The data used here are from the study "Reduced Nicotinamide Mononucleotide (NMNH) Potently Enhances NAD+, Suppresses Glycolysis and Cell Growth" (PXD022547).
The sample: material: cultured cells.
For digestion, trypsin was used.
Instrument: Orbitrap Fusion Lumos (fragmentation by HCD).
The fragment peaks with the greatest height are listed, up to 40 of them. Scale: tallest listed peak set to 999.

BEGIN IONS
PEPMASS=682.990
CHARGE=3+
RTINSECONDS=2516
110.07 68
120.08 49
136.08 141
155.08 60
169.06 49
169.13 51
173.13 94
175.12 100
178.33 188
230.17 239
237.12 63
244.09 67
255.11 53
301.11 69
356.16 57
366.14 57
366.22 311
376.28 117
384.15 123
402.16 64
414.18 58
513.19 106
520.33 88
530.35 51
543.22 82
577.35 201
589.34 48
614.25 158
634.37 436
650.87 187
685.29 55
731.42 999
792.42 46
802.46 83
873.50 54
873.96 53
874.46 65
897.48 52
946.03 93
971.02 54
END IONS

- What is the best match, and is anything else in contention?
  [Acetyl]-SGGGTETPVGC[Carbamidomethyl]EAAPGGGSK[TMT6plex]
Posterior probability: 0.99

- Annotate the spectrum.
  155.08 → internal PG
169.06 → b2-18
230.17 → tag ion
244.09 → b3
301.11 → b4
356.16 → internal PGGGS
366.22 → y6^2+
376.28 → y1
384.15 → b5-18
402.16 → b5
414.18 → internal PVGC[Carbamidomethyl]
513.19 → b6-18
520.33 → y3
543.22 → internal PVGC[Carbamidomethyl]E
577.35 → y4
634.37 → y5
731.42 → y6
802.46 → y7
873.50 → y8

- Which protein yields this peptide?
  Biogenesis of lysosome-related organelles complex 1 subunit 5 (BLOC1S5, Q8TDH9), residues 2 to 21.

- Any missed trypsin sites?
  No, none.

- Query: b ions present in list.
  b3, b4 and b5.

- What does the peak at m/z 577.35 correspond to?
  m/z 577.35: y4, the last 4 residues (GGSK), charge 1+.